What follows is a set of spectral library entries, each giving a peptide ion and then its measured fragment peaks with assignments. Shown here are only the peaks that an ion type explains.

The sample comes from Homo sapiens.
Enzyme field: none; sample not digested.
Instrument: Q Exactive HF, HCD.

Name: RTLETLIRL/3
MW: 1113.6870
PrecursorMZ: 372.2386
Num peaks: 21
84.045 20 E-18 immonium
86.097 100 L/I immonium
102.056 42 E immonium
132.102 5 y1
230.162 4 a2
257.690 4 y4^2+
258.157 21 b2
270.194 5 y2-18
271.178 6 y2-17
288.204 38 y2
343.247 18 a3
384.262 3 y3-17
401.289 80 y3
472.290 10 a4
500.284 32 b4
514.373 24 y4
573.339 6 a5
583.323 11 b5-18
601.333 15 b5
615.421 18 y5
726.457 5 y6-18
Chance of being right: 99%

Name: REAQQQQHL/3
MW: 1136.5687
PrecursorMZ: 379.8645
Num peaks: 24
84.045 100 E-18 immonium
86.097 25 L/I immonium
101.072 31 Q immonium
102.056 10 E immonium
110.072 25 H immonium
112.088 6 R-17 immonium
132.102 6 y1
243.128 5 b4^2+
251.151 4 y2-18
269.162 25 y2
286.152 31 b2
329.195 19 a3
339.179 8 b3-18
357.189 42 b3
362.183 5 b6-18^2+
397.220 4 y3
457.253 6 a4
485.249 25 b4
507.270 5 y4-18
508.252 7 y4-17
525.278 4 y4
596.281 3 b5-17
613.304 3 b5
636.310 6 y5-17
Chance of being right: 99%